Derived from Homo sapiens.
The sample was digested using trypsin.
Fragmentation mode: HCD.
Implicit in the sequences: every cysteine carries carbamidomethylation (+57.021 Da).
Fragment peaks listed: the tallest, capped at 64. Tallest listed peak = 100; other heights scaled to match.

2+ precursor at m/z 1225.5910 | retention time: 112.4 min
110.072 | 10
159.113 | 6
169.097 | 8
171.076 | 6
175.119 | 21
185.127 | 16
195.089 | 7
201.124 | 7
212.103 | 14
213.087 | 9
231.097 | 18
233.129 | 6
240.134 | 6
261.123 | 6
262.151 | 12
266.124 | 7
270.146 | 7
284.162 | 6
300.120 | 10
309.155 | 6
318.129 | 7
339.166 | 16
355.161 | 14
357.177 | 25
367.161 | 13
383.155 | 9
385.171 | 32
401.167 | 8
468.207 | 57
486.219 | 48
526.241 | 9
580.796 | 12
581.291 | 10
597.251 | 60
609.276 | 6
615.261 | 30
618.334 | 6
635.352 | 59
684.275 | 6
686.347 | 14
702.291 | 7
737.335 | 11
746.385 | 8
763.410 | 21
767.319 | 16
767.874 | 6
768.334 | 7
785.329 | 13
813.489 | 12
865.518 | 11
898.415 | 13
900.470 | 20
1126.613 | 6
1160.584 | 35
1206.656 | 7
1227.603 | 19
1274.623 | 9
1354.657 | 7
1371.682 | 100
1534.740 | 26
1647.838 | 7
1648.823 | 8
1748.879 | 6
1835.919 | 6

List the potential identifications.
[Gln->pyro-Glu]-QSSVTESTLYPNPYHQPYISR
Posterior probability: 0.99

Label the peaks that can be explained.
1371.682 y11, 597.251 b6-H2O, 635.352 y5, 468.207 b5-H2O, 486.219 b5, 1160.584 y9, 385.171 b4, 615.261 b6, 1534.740 y12, 357.177 a4, 763.410 y6, 175.119 y1, 900.470 y7, 231.097 TE internal, 686.347 y11^2, 212.103 PN internal, 367.161 b4-H2O, 898.415 b9-H2O, 785.329 b8-H2O, 262.151 y2, 737.335 PNPYHQ internal, 300.120 TES-H2O internal, 110.072 imm. H, 526.241 PYHQ internal, 213.087 TE-H2O internal, 1274.623 y10, 746.385 y6-NH3, 318.129 TES internal, 702.291 b7, 1647.838 y13, 1354.657 y11-NH3, 201.124 VT internal, 266.124 HQ internal, 767.874 y12^2, 309.155 PNP internal, 609.276 PNPYH internal, 684.275 b7-H2O, 171.076 a2, 261.123 YP internal, 1835.919 y15, 233.129 YP-CO internal, 1748.879 y14

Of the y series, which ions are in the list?
y1, y2, y5, y6, y7, y9, y10, y11, y12, y13, y14 and y15.

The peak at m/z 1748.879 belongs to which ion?
It is y14 at m/z 1748.879: the last 14 residues (TLYPNPYHQPYISR), charge 1+.